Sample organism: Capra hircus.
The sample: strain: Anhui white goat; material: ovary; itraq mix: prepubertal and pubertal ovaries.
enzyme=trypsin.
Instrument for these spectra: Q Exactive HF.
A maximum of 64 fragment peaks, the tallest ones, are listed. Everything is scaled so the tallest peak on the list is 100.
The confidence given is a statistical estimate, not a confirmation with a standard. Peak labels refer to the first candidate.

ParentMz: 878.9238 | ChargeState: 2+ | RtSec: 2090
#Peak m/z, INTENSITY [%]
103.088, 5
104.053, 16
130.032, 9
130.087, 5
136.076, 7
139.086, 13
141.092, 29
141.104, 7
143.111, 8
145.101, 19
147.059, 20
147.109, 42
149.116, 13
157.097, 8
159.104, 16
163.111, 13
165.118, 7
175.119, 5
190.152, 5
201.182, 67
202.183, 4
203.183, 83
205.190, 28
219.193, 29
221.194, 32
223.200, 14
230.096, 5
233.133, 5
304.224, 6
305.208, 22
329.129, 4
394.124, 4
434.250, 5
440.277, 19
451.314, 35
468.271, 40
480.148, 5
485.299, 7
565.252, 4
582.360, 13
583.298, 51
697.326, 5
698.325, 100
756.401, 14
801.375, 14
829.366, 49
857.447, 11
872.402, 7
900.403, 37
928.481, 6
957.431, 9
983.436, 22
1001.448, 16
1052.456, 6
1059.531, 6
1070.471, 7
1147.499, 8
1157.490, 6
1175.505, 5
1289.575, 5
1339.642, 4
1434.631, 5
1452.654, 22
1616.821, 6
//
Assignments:
104.053  imm M
136.076  imm Y
305.208  whole tag
440.277  a1
451.314  y1
468.271  b1
582.360  y2
583.298  b2
698.325  b3
756.401  y3
801.375  a4
829.366  b4
857.447  y4
872.402  a5
900.403  b5
928.481  y5
983.436  b6-18
1001.448  b6
1059.531  y6
1147.499  a7
1157.490  b7-18
1175.505  b7
1289.575  y8
Sequence: (+304.21)-YDDMATC(+71.04)MK(+304.21) (high)
Modifications: an iTRAQ 8-plex tag on the N-terminus, propionamide on C7 and an iTRAQ 8-plex tag on K9
Cleavages seen: 8 of 8
From protein: 14-3-3 protein theta (YWHAQ, A0A452ECX7)
Location: 19-27
Neutral mass: 1755.833 Da
Order taken from the database: none